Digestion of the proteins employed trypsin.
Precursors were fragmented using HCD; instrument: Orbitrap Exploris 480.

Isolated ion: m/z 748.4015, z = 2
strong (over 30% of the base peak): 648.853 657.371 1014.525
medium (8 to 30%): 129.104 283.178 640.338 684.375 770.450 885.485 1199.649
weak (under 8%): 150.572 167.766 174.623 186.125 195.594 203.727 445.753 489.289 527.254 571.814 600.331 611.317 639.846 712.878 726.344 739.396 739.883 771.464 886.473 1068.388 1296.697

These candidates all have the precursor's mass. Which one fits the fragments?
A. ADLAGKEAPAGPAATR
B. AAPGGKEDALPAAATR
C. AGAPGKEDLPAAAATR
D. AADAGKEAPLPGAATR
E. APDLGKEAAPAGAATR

Answer: C (AGAPGKEDLPAAAATR).

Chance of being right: 99%
Matched peaks:
mz,ion
186.13,int GK
283.18,int PGK
571.81,y11^2
600.33,y12^2
611.32,b7
639.85,y13-18^2
640.34,y7-17
648.85,y13^2
657.37,y7
684.38,y14^2
712.88,y15^2
726.34,b8
739.40,parent-18^2
739.88,parent-17^2
770.45,y8
885.49,y9
1014.53,y10
1199.65,y12
1296.70,y13